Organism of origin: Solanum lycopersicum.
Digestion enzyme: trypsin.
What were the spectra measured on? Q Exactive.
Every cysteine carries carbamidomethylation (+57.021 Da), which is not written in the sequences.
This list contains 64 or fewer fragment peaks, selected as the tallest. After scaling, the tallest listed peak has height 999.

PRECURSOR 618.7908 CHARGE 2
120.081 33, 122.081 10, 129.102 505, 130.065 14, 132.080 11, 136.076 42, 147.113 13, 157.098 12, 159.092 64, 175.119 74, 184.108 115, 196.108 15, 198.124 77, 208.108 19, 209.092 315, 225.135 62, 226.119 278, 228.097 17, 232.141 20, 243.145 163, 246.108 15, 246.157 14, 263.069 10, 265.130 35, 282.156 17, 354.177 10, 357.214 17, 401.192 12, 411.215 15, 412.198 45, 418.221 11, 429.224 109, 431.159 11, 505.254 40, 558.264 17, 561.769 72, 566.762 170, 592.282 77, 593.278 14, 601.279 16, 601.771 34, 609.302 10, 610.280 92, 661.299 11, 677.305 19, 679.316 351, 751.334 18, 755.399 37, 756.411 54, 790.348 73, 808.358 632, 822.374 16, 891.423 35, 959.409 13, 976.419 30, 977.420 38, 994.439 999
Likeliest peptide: NKWESSSWGR
Confidence: 99%
Other possibilities: nothing close
PTMs: none; Elemental formula: C54H77N17O17; Theoretical neutral mass: 1235.5683 Da; Explained intensity: 65%; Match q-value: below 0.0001; From protein: Large ribosomal subunit protein eL14 domain-containing protein (LOC101262929, A0A3Q7H1Y4); Position in protein: 82-91
Annotation:
| m/z | ion |
|---|---|
| 994.439 | y8 |
| 808.358 | y7 |
| 679.316 | y6 |
| 226.119 | b2-NH3 |
| 243.145 | b2 |
| 429.224 | b3 |
| 610.280 | precursor-NH3(2+) |
| 592.282 | y5 |
| 175.119 | y1 |
| 790.348 | y7-H2O |
| 561.769 | y9(2+) |
| 159.092 | immonium W |
| 225.135 | b2-H2O |
| 412.198 | b3-NH3 |
| 505.254 | y4 |
| 977.420 | y8-NH3 |
| 976.419 | y8-H2O |
| 232.141 | y2 |
| 558.264 | b4 |
| 411.215 | b3-H2O |
| 401.192 | y3-NH3 |
| 661.299 | y6-H2O |
| 418.221 | y3 |